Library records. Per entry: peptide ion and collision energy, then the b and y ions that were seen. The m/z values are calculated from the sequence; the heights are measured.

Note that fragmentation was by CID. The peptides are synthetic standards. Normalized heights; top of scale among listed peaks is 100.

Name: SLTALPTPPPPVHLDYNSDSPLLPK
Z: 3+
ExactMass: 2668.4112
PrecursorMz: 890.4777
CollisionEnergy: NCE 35
mz: [1092.570,993.520,486.292,1044.044,1149.112,373.208,684.393]
i: [100.0,21.0,5.0,3.0,3.0,1.0,1.0]
ion: ["y20 2+","y18 2+","b5","y19 2+","y21 2+","b4","b7"]

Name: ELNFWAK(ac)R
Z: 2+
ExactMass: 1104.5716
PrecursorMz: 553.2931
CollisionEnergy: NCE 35
mz: [416.262,602.341,345.224,749.409,863.452,504.245,432.230,690.325,357.177,243.134,761.362,175.119,375.208,931.467,488.772]
i: [100.0,92.0,28.0,21.0,20.0,15.0,12.0,10.0,6.0,5.0,5.0,4.0,3.0,3.0,2.0]
ion: ["y3","y4","y2","y5","y6","b4","y6 2+","b5","b3","b2","b6","y1","y5 2+","b7","y7 2+"]

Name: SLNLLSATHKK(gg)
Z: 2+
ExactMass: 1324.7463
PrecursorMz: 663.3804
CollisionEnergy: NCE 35
mz: [785.426,898.510,563.322,627.357,698.394,389.251,526.310,1065.605,428.250,315.166,261.156,541.334,506.301,1011.595,628.366,699.404,937.510,619.864,449.759,1125.637,201.123,393.217,533.306,800.451,469.259]
i: [100.0,54.0,36.0,32.0,28.0,22.0,21.0,20.0,19.0,18.0,15.0,15.0,11.0,11.0,10.0,8.0,8.0,6.0,4.0,4.0,3.0,3.0,3.0,3.0,1.0]
ion: ["y6","y7","y9 2+","y4","y5","y2","y3","b10","b4","b3","y1","b5","y8 2+","y8","b6","b7","b9","y10 2+","y7 2+","y9","b2","y6 2+","b10 2+","b8","b9 2+"]

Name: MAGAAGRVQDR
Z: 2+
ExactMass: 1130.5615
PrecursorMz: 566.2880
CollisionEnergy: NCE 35
mz: [957.457,175.119,517.273,260.106,714.372,465.249,500.768,615.303,418.204,842.430,203.085,331.143,436.738,290.146,401.220,365.701,402.181,337.191,479.232,801.433]
i: [100.0,27.0,13.0,11.0,10.0,8.0,7.0,7.0,6.0,6.0,5.0,4.0,4.0,3.0,3.0,2.0,2.0,1.0,1.0,1.0]
ion: ["b10","y1","y4","b3","b8","y9 2+","y10 2+","b7","y3","b9","b2","b4","y8 2+","y2","y7 2+","y6 2+","b5","y5 2+","b10 2+","y7"]

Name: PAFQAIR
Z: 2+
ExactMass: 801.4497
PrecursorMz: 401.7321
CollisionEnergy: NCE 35
mz: [634.367,705.404,169.097,487.299,359.240,316.166,288.203,175.119,444.224,317.687,515.261,628.345,353.206]
i: [100.0,34.0,32.0,28.0,19.0,11.0,8.0,7.0,7.0,6.0,5.0,5.0,1.0]
ion: ["y5","y6","b2","y4","y3","b3","y2","y1","b4","y5 2+","b5","b6","y6 2+"]

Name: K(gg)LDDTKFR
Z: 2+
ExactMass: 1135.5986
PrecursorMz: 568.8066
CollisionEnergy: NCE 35
mz: [551.330,781.384,666.357,356.229,322.187,471.256,586.283,894.468,450.282,815.426,962.494,175.119,687.331,447.738,481.751,293.645,391.196]
i: [100.0,100.0,33.0,25.0,22.0,20.0,17.0,17.0,10.0,7.0,7.0,6.0,4.0,3.0,3.0,1.0,1.0]
ion: ["y4","y6","y5","b2","y2","b3","b4","y7","y3","b6","b7","y1","b5","y7 2+","b7 2+","b4 2+","y6 2+"]

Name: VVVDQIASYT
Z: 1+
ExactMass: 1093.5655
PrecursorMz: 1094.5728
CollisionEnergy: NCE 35
mz: [975.515,896.436,725.419,654.382,812.451,797.368,682.341,541.298,554.282,995.504,441.198]
i: [100.0,52.0,28.0,25.0,24.0,13.0,12.0,8.0,3.0,2.0,1.0]
ion: ["b9","y8","b7","b6","b8","y7","y6","b5","y5","y9","y4"]

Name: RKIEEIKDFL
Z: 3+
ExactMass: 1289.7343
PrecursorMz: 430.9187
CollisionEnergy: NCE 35
mz: [580.327,506.793,449.279,522.292,635.376,279.170,764.419,769.457,132.102,385.232,398.287,527.330,285.203,318.192,328.690,394.197,503.776,656.373,199.647,264.169,567.824]
i: [100.0,41.5,34.2,24.4,22.0,17.1,14.6,12.2,9.8,9.8,9.8,9.8,7.3,7.3,7.3,7.3,7.3,7.3,4.9,4.9,4.9]
ion: ["b9 2+","b8 2+","b7 2+","y4","y5","y2","y6","b6","y1","b6 2+","b3","b4","b2","y5 2+","b5 2+","y3","y8 2+","b5","b3 2+","b4 2+","y9 2+"]

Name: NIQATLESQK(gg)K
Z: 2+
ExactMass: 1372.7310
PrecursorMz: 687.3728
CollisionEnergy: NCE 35
mz: [630.351,604.341,733.384,573.809,947.516,1018.553,846.468,427.230,389.251,614.320,356.193,641.362,1146.611,528.278,770.404,517.309,1227.633,228.134,985.495,857.436,367.196,423.738,474.261]
i: [100.0,98.0,94.0,70.0,58.0,52.0,50.0,42.0,25.0,24.0,22.0,22.0,22.0,21.0,21.0,16.0,15.0,10.0,10.0,8.0,4.0,4.0,3.0]
ion: ["y10 2+","y4","y5","y9 2+","y7","y8","y6","b4","y2","b10 2+","b3","b6","y9","b5","b7","y3","b10","b2","b9","b8","y5 2+","y6 2+","y7 2+"]